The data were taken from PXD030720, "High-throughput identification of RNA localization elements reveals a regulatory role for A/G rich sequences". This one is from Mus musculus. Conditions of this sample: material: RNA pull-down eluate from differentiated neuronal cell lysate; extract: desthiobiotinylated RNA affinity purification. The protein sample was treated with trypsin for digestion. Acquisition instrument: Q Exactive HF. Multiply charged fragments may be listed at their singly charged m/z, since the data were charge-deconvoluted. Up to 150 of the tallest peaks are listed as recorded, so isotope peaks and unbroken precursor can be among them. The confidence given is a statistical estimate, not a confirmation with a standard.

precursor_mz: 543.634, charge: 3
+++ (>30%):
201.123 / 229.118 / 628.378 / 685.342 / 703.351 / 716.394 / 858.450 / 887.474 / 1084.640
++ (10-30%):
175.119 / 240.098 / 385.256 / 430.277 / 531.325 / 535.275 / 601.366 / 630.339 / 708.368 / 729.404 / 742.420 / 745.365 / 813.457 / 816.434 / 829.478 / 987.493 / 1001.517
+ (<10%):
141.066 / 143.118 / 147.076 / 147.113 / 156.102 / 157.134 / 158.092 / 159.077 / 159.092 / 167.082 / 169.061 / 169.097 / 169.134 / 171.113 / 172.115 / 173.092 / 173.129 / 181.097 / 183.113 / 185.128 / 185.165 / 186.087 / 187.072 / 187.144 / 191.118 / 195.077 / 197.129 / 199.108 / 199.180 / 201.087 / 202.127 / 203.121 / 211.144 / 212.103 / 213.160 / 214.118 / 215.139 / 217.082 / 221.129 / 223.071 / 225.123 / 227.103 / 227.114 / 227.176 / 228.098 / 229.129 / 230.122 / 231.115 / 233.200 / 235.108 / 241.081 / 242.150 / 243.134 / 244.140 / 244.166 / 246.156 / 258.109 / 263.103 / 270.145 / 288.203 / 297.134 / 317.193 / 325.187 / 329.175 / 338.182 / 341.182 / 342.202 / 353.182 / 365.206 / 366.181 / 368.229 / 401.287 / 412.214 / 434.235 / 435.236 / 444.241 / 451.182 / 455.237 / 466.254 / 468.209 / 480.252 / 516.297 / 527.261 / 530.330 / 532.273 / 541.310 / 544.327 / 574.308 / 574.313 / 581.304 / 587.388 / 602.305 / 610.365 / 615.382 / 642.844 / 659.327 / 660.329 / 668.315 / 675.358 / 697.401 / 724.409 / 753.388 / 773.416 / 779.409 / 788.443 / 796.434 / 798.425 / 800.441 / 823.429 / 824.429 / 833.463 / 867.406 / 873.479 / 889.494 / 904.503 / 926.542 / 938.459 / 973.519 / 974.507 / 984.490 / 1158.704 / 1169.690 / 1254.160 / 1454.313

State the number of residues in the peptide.
The peptide is 15 residues long.

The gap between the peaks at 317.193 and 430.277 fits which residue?
Here the gap is 113.084, a match for leucine or isoleucine (L/I) with its residue mass of 113.084.

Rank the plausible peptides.
SRPNFTIANPTLAAR
Conf.: 99%

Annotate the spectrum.
158.092 is y(1)-NH3, 175.119 is y(1), 227.114 is b(2)-NH3, 229.129 is y(2)-NH3, 244.140 is b(2), 246.156 is y(2), 317.193 is y(3), 430.277 is y(4), 435.236 is b(8)-H2O++, 444.241 is b(8)++, 455.237 is b(4), 531.325 is y(5), 574.308 is a(5), 602.305 is b(5), 610.365 is y(6)-H2O, 628.378 is y(6), 675.358 is a(6), 685.342 is b(6)-H2O, 703.351 is b(6), 724.409 is y(7)-H2O, 742.420 is y(7), 788.443 is a(7), 796.434 is y(8)-NH3, 798.425 is b(7)-H2O, 813.457 is y(8), 816.434 is b(7), 887.474 is b(8), 926.542 is y(9), 973.519 is a(9), 984.490 is b(9)-NH3, 1001.517 is b(9)

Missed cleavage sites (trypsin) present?
There are none.

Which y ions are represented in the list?
y1, y2, y3, y4, y5, y6, y7, y8 and y9.

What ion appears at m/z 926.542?
m/z 926.542 is labelled y(9), which refers to the last 9 residues (IANPTLAAR), charge 1+.